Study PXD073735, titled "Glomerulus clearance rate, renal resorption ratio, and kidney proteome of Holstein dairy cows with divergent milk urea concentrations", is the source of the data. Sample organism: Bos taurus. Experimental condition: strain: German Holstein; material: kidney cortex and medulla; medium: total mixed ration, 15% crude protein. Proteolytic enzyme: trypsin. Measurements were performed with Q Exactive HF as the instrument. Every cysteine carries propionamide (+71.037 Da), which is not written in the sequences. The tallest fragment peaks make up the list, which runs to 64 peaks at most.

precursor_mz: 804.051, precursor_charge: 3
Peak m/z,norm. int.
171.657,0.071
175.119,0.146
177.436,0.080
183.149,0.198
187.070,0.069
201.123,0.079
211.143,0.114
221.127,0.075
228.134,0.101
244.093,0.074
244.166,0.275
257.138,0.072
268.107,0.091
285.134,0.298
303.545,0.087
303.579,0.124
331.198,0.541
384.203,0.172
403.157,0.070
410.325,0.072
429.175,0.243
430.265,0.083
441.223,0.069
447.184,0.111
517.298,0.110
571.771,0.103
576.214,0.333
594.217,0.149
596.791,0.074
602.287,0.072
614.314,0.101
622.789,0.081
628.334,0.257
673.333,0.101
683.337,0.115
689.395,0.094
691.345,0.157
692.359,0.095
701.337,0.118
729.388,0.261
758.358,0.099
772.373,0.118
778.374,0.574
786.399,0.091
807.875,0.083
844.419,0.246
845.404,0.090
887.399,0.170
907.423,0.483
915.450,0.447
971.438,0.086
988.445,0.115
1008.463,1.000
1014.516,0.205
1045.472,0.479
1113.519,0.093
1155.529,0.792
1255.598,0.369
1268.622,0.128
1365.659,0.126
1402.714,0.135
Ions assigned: 244.166 is y2+ +PK; 331.198 is y3+ +S; 430.265 is y4+ +V; 517.298 is y5+ +S; 691.345 is y6+ +C; 778.374 is y7+ +S; 907.423 is y8+ +E; 1008.463 is y9+ +T; 1155.529 is y10+ +F; 1268.622 is y11+ +L; 1365.659 is y12+ +P; 683.337 is y12++; 285.134 is b2+ +FH; 384.203 is b3+ +V; 441.223 is b4+ +G; 701.337 is b6+ +PY; 758.358 is b7+ +G; 887.399 is b8+ +E; 988.445 is b9+ +T; 1045.472 is b10+ +G; 571.771 is b11++ +P; 1255.598 is b12+ +L; 673.333 is y6-H2O+; 807.875 is b15-H2O++; 257.138 is a2+; 183.149 is int. PL-CO; 187.070 is int. GE; 211.143 is int. PL; 447.184 is int. PYGE
Top candidate: FHVGPYGETGPLFTESCSVSPK
Confidence: 99%
Competing matches: n/a
Modified residues: only the fixed ones
Calculated monoisotopic mass: 2409.1311 Da
Backbone bonds with an ion: 18 of 21
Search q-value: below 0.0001
Stretches of unproven order: F1-H2, P5-Y6, P21-K22